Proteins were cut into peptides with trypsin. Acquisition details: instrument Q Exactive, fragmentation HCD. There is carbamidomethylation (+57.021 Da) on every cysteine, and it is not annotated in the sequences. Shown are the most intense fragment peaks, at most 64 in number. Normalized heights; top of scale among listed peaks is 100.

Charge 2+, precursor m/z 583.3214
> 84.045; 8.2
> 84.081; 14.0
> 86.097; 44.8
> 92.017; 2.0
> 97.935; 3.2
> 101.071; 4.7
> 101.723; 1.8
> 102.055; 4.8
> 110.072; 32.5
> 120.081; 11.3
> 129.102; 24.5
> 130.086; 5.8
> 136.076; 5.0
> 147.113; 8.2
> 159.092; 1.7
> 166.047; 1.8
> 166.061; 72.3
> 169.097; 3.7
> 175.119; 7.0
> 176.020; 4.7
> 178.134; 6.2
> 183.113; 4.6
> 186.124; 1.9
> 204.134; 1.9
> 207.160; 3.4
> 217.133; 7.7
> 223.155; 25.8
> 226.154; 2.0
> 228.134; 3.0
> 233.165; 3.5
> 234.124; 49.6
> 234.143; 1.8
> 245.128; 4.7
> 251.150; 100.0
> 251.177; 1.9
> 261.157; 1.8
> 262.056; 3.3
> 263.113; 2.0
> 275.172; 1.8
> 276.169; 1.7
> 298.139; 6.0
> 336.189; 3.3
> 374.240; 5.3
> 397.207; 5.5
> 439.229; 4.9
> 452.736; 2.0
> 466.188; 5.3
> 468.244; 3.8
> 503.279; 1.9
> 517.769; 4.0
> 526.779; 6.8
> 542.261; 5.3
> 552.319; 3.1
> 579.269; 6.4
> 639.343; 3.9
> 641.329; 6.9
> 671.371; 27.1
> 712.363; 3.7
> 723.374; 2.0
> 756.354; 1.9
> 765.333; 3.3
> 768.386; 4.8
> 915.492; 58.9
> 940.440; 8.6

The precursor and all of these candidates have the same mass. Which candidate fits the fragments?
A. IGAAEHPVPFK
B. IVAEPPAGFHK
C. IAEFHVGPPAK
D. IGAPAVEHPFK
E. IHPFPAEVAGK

E - IHPFPAEVAGK.

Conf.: 0.99
Annotated peaks:
147.113: y1
204.134: y2
275.172: y3
374.240: y4
503.279: y5
671.371: y7
336.189: y7^2+
915.492: y9
526.779: y10^2+
251.150: b2
129.102: y1-H2O
130.086: y1-NH3
186.124: y2-H2O
517.769: y10-H2O^2+
223.155: a2
169.097: internal PA
217.133: internal PF-CO
245.128: internal PF
298.139: internal PAE
397.207: internal PAEV
468.244: internal PAEVA
542.261: internal PFPAE
641.329: internal PFPAEV
84.045: imm. E-H2O
84.081: imm. K-NH3
86.097: imm. L/I
102.055: imm. E
110.072: imm. H
120.081: imm. F
Probably co-isolated: LNGDESIYTR [z=2] - y1 175.119, b2 228.134, y2 276.169, y3 439.229, y5 639.343, y6 768.386, y8 940.440